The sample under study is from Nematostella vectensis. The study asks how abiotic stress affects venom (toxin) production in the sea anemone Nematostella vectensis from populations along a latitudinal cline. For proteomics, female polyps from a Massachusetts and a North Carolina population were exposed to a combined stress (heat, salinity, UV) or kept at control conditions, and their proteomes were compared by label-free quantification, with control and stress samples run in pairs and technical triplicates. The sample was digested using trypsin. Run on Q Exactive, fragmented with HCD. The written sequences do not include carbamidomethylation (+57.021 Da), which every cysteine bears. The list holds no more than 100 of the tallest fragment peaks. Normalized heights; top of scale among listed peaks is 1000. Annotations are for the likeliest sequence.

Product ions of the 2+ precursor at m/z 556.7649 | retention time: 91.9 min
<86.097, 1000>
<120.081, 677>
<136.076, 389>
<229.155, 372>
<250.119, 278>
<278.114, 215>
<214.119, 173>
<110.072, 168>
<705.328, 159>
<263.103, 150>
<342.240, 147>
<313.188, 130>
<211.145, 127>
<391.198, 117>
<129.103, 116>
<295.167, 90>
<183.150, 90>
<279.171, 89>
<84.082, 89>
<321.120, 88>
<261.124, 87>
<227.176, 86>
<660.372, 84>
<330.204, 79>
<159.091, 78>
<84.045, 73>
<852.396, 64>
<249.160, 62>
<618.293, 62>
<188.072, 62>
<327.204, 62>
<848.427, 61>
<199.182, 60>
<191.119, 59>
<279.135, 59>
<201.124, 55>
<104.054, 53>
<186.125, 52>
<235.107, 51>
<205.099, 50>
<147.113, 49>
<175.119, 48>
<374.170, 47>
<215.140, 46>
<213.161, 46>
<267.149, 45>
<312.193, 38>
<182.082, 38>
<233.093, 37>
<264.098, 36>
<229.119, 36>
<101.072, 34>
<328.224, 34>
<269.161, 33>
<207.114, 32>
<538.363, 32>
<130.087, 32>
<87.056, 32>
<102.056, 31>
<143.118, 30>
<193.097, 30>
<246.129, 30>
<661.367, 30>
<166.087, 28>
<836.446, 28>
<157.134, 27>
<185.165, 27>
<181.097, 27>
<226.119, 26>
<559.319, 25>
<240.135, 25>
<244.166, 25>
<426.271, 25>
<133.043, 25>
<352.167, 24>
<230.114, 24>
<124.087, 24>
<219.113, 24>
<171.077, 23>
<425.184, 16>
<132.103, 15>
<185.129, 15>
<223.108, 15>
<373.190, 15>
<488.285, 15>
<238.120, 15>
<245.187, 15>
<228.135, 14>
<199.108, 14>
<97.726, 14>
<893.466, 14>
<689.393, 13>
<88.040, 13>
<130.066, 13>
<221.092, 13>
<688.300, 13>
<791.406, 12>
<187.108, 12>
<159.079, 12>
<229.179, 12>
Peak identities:
175.119	y1+ +R
618.293	y5+
705.328	y6+ +S
852.396	y7+ +F
261.124	b2+ +(+42.01)-AF
688.300	y6-NH3+
84.045	imm(Q-NH3)
87.056	imm(N)
101.072	imm(Q)
120.081	imm(F)
Suggested sequence: (+42.01)-AFFSSQNNR
How sure: highly likely
PTMs: acetylation on the N-terminus
Calculated mass: 1111.5047 Da
Intensity explained: 17%
From protein: isocitrate lyase (NEMVEDRAFT_v1g179675, A7RM89)
Location: 2-10
Neutral mass: 1111.515 Da